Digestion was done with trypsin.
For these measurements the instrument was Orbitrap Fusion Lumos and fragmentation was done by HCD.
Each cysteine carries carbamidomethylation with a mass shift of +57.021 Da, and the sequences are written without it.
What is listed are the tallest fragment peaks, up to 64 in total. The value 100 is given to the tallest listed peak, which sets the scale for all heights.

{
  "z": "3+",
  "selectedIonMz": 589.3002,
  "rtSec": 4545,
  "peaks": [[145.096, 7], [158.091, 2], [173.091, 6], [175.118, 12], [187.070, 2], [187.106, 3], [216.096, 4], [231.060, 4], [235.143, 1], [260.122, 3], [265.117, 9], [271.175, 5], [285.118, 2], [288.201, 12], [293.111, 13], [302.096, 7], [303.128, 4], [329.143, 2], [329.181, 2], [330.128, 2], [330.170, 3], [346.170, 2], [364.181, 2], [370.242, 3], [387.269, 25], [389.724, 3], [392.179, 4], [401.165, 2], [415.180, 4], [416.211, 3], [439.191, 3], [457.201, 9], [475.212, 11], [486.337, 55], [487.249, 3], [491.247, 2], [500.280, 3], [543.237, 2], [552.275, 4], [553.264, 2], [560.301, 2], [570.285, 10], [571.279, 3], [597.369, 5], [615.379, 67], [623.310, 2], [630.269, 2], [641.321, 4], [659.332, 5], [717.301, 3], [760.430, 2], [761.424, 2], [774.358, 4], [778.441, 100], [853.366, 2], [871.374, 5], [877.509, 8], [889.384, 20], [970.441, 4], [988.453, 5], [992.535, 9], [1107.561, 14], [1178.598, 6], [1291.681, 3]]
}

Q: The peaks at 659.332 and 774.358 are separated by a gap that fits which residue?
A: The gap comes to 115.026. The residue that fits is aspartate (D), residue mass 115.027.

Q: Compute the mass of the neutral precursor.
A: 1764.879 Da, where the mass equals 3 times (m/z − 1.00728).

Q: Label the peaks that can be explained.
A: 175.118 y1; 288.201 y2; 387.269 y3; 486.337 y4; 615.379 y5; 778.441 y6; 389.724 y6++; 877.509 y7; 992.535 y8; 1107.561 y9; 1178.598 y10; 1291.681 y11; 173.091 b2; 260.122 b3; 475.212 b5; 659.332 b7; 774.358 b8; 889.384 b9; 988.453 b10; 158.091 y1-NH3; 271.175 y2-NH3; 370.242 y3-NH3; 597.369 y5-H2O; 760.430 y6-H2O; 329.143 b4-H2O; 457.201 b5-H2O; 570.285 b6-H2O; 641.321 b7-H2O; 871.374 b9-H2O; 970.441 b10-H2O; 145.096 a2; 187.070 internal-AD; 216.096 internal-SQ; 231.060 internal-DD; 265.117 internal-YE-CO; 285.118 internal-SSQ-H2O; 293.111 internal-YE; 302.096 internal-ADD; 303.128 internal-SSQ; 329.181 internal-SQL; 330.128 internal-DDV; 392.179 internal-VYE; 401.165 internal-ADDV; 415.180 internal-LADD; 416.211 internal-SSQL; 491.247 internal-VYEV

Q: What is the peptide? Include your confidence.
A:
1. TASSQLADDVYEVVLR - 99%